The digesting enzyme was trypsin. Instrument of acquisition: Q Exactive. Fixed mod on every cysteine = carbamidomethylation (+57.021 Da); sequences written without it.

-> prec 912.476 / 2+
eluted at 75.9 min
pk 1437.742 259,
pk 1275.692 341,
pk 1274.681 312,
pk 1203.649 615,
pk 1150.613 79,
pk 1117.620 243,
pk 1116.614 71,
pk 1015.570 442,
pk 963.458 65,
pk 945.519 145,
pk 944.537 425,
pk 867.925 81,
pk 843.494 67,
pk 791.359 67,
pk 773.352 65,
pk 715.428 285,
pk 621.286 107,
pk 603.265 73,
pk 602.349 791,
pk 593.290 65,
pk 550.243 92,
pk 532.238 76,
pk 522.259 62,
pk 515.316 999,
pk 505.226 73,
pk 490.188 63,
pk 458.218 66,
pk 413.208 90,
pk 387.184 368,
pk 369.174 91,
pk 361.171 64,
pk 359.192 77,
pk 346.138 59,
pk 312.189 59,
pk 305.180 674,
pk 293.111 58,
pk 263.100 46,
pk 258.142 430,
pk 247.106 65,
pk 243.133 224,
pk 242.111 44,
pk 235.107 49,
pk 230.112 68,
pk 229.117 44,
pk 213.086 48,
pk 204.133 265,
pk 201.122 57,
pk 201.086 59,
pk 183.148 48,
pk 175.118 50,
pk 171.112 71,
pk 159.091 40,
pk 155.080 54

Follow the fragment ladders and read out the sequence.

Neutral precursor mass: 1822.937 Da, from m/z 912.476 at charge 2+.

Starting from water plus a proton (19.018), the y series reads from the C-terminus:
y2 204.133: +185.115 = tentatively G + K, order unknown
y3 305.180: +101.047 = T
y5 515.316: +210.136 = tentatively L/I + P, order unknown
y6 602.349: +87.033 = S
y7 715.428: +113.079 = L/I
y8 843.494: +128.066 = Q
y9 944.537: +101.043 = T
y10 1015.570: +71.033 = A
y11 1116.614: +101.044 = T
y12 1203.649: +87.035 = S
y13 1274.681: +71.032 = A
y14 1437.742: +163.061 = Y
Subtracting the last y ion from MH+: 386.20 = a gap that this step does not resolve

b ladder from the N-terminus, baseline proton = 1.007:
b? 258.142: +257.135 = tentatively A + W, or E + K, or R + T, order unknown
b? 387.184: +129.042 = E
b? 550.243: +163.059 = Y
b? 621.286: +71.043 = A

These steps get as far as [gap 257.135]EYASTATQLS[gap 210.136]T[gap 185.115], leaving the gaps open. L = Leu or Ile.

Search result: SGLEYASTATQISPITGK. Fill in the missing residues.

SGL accounts for the 257.135 gap (calc. 257.138).
PI accounts for the 210.136 gap (calc. 210.137).
GK accounts for the 185.115 gap (calc. 185.116).
Peptide mass: 1822.931 Da (calculated).

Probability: 99%
Fragment matches: {"515.316": "y5", "602.349": "y6", "305.180": "y3", "1203.649": "y12", "1015.570": "y10", "258.142": "b3", "944.537": "y9", "387.184": "b4", "1275.692": "y13 13C", "1274.681": "y13", "715.428": "y7", "204.133": "y2", "1437.742": "y14", "243.133": "internal-LE", "621.286": "b6", "550.243": "b5", "369.174": "b4-H2O", "359.192": "a4", "532.238": "b5-H2O", "603.265": "b6-H2O", "1116.614": "y11", "171.112": "internal-GL", "230.112": "internal-TQ", "843.494": "y8", "791.359": "b8-H2O", "593.290": "a6", "361.171": "internal-STAT", "312.189": "internal-PIT", "293.111": "internal-EY", "201.122": "internal-IS", "235.107": "internal-YA"}